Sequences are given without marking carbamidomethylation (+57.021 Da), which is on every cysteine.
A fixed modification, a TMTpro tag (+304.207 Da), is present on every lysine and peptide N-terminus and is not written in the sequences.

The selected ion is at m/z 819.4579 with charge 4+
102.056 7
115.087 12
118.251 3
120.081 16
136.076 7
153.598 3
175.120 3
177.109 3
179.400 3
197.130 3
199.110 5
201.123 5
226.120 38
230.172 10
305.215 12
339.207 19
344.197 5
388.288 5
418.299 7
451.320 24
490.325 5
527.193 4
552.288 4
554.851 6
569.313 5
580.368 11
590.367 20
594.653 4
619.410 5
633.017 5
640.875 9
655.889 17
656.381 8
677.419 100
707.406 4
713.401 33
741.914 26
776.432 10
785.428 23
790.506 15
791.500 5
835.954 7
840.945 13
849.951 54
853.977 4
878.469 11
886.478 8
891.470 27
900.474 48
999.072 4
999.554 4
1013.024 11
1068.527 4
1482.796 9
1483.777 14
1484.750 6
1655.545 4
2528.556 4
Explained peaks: 451.320 [y_1 +K]; 580.368 [y_2 +E]; 677.419 [y_3 +P]; 339.207 [y_3^2+]; 790.506 [y_4 +L]; 490.325 [b_3^2+ +KIE]; 554.851 [b_4^2+ +E]; 590.367 [b_5^2+ +A]; 655.889 [b_6^2+ +M]; 713.401 [b_7^2+ +D]; 1482.796 [b_8 +G]; 741.914 [b_8^2+]; 785.428 [b_9^2+ +S]; 849.951 [b_10^2+ +E]; 900.474 [b_11^2+ +T]; 1013.024 [b_13^2+ +PQ]; 776.432 [b_9-H2O^2+]; 840.945 [b_10-H2O^2+]; 891.470 [b_11-H2O^2+]; 199.110 [internal TP]; 201.123 [internal TV]; 226.120 [internal PQ]; 102.056 [imm. E]; 120.081 [imm. F]; 305.215 [intact tag]
Suggested sequence: KIEEAMDGSETPQLFTVLPEK
Confidence: 99%
Modifications: only the fixed ones
Elemental formula: C128[13C]21H243N27[15N]6O45S
Theoretical neutral mass: 3273.7988 Da
Taxon: Mus musculus
Observed mass: 3273.802 Da

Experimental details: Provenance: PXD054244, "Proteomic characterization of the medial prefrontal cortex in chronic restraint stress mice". The sample was prepared from Mus musculus. Digestion of the proteins employed trypsin. For these measurements the instrument was Orbitrap Fusion Lumos.